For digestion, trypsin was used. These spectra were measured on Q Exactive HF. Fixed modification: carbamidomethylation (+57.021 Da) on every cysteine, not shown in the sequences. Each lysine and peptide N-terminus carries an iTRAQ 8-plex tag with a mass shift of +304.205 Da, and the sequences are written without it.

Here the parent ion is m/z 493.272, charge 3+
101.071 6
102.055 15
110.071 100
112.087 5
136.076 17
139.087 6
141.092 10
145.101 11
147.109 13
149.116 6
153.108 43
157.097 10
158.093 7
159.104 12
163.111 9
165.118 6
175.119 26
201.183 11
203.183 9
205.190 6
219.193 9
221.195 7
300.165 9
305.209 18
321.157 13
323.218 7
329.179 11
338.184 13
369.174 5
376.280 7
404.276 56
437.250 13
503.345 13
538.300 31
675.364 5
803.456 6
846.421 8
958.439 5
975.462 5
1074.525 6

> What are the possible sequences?
VVEGNHTVYR (prob. 0.99)

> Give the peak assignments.
110.071 Imm-H | 404.276 b1 | 538.300 y4 | 175.119 y1 | 136.076 Imm-Y | 102.055 Imm-E | 437.250 y3 | 503.345 b2 | 338.184 y2 | 321.157 y2-NH3 | 329.179 y5-H2O++ | 846.421 y7 | 158.093 y1-NH3 | 376.280 a1 | 803.456 b5 | 1074.525 y9 | 675.364 y5 | 112.087 Imm-R-NH3 | 975.462 y8 | 958.439 y8-NH3

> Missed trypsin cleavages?
The peptide contains none.